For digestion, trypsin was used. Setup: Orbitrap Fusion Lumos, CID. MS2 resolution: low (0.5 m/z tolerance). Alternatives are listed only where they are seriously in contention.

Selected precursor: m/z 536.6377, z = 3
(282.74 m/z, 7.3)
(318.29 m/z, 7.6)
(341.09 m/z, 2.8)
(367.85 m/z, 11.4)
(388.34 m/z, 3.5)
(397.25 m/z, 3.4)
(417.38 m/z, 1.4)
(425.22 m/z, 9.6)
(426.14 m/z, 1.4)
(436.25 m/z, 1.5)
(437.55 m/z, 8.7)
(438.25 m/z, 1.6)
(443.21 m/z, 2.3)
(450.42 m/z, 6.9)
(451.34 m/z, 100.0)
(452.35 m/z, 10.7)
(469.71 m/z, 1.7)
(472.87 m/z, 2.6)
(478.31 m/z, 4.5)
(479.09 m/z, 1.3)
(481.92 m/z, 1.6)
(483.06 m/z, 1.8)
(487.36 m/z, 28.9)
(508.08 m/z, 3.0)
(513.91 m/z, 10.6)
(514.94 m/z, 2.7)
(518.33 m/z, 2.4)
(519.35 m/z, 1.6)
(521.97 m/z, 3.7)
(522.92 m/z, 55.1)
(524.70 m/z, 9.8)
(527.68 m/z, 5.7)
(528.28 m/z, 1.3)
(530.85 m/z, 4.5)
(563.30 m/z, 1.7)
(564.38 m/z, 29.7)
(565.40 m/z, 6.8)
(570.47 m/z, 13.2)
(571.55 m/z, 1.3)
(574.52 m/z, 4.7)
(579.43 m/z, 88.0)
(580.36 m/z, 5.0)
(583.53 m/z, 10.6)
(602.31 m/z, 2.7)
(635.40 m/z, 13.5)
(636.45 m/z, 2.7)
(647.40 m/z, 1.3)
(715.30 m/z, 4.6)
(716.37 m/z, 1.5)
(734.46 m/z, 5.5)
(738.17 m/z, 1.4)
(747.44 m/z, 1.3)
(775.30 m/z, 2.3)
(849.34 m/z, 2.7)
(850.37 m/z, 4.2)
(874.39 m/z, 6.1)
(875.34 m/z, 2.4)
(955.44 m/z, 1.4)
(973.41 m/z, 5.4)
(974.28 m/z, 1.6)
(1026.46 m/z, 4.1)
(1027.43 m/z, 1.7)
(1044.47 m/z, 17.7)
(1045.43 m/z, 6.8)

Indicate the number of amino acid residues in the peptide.
12 residues long.

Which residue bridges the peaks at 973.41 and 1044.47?
Taking the difference yields 71.06, in agreement with alanine (A), residue mass 71.04.

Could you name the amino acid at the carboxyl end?
Lysine (K)

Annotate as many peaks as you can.
y1 +K[TMTpro] = 451.34, y2 +L = 564.38, y2^2 = 282.74, y3 +A = 635.40, y3^2 = 318.29, y4 +V = 734.46, y4^2 = 367.85, y8^2 = 583.53, b4 = 443.21, b7 +SNM = 775.30, b7^2 = 388.34, b8 +V = 874.39, b8^2 = 437.55, b9 +V = 973.41, b9^2 = 487.36, b10 +A = 1044.47, b10^2 = 522.92, b11^2 +L = 579.43, b4-H2O = 425.22, b9-H2O^2 = 478.31, b10-H2O = 1026.46, b10-H2O^2 = 513.91, b11-H2O^2 = 570.47, b4-H2O M+1 = 426.14, y1 M+1 = 452.35, y2 M+1 = 565.40, y3 M+1 = 636.45, b8 M+1 = 875.34, b9 M+1 = 974.28, b10 M+1 = 1045.43

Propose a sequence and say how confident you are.
1) EEAISNMVVALK[TMTpro], firm, 99%